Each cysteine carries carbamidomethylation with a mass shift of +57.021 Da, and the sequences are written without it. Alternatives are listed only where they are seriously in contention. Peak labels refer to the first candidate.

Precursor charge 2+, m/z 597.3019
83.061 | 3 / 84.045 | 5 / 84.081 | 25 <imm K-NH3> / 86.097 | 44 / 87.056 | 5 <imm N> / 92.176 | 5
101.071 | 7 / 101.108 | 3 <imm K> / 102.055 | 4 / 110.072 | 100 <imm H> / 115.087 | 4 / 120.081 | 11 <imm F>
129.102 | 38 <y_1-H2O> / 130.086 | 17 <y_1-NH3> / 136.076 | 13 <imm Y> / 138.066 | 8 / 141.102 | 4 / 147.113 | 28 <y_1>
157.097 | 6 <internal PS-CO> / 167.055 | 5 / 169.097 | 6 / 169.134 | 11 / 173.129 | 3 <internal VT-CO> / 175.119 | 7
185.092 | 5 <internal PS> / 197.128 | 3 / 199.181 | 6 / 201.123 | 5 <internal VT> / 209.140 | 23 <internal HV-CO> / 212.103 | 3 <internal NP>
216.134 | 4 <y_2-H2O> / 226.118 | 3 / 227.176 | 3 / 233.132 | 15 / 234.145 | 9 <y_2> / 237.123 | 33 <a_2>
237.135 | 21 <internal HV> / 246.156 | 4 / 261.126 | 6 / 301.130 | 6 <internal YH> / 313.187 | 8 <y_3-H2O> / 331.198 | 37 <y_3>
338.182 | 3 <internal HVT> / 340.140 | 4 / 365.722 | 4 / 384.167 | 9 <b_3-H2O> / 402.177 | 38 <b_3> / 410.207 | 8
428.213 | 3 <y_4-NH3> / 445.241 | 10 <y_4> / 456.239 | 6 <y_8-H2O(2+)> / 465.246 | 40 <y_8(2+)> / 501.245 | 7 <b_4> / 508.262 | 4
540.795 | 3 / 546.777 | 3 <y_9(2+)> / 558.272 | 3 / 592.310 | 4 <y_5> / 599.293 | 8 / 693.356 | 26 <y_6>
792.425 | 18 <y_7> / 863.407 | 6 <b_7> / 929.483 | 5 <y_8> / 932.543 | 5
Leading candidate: TYHVTFNPSK, secure, 99%
Modifications: none; Chemical formula: C55H80N14O16; Monoisotopic mass: 1192.5877 Da; Mass error: +1.3 ppm; Matched intensity: 75%; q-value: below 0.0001; From protein: Adenylate kinase (adk, B6EHK0); Protein positions: 133-142; Protein's organism: Aliivibrio salmonicida; Neutral mass: 1192.589 Da; Residues the ladder does not order: none

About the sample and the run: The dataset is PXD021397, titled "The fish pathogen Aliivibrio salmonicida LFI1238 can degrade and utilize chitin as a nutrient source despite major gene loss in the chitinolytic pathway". Biological source: Aliivibrio salmonicida LFI1238. Experimental condition: strain: LFI1238; medium: minimal medium with 1% beta-chitin as sole carbon source; time: mid-exponential phase. The protein sample was treated with trypsin for digestion. Mass spectrometer Q Exactive, fragmentation HCD.